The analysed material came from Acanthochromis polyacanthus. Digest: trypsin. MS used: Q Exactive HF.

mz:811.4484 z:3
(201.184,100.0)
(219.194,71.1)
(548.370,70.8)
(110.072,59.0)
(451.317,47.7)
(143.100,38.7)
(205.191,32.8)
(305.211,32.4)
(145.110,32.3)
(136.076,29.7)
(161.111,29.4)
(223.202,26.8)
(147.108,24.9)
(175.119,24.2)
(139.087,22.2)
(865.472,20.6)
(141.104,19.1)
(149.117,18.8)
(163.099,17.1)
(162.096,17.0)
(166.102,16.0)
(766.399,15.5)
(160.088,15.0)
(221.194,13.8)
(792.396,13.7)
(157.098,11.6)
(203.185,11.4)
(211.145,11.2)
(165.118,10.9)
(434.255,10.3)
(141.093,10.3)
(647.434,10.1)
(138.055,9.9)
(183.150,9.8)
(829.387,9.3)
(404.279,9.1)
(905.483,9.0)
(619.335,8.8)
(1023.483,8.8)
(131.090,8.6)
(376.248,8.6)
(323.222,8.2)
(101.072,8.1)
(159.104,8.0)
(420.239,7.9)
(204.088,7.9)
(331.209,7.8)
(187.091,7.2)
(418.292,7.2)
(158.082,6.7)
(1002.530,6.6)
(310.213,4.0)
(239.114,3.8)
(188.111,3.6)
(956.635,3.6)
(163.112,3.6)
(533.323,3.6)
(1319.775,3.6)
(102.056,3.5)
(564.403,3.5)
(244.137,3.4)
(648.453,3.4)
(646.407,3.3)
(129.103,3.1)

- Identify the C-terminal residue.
  K, lysine.

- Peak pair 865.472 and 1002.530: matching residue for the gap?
  A residue mass of 137.059, that of histidine (H), matches the observed gap of 137.058.

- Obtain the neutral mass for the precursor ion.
  Taking the proton mass 1.00728 off the m/z and then multiplying by 3 gives 2431.323 Da.

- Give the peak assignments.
  451.317 [y1] | 548.370 [y2] | 647.434 [y3] | 956.635 [y6] | 376.248 [b1] | 619.335 [b3] | 766.399 [b4] | 865.472 [b5] | 1002.530 [b6] | 310.213 [internal PIV] | 102.056 [E immonium] | 110.072 [H immonium] | 305.211 [intact tag]

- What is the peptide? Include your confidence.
  (itraq8)-AENFVHTEDEPIVVPK(itraq8)
Estimated confidence: very high
Other contenders: none in contention

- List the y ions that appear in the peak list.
  y1, y2, y3 and y6.

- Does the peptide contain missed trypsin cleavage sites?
  The peptide contains none.

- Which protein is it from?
  Protein spinster homolog 1 (A0A3Q1FE12), residues 473 to 488.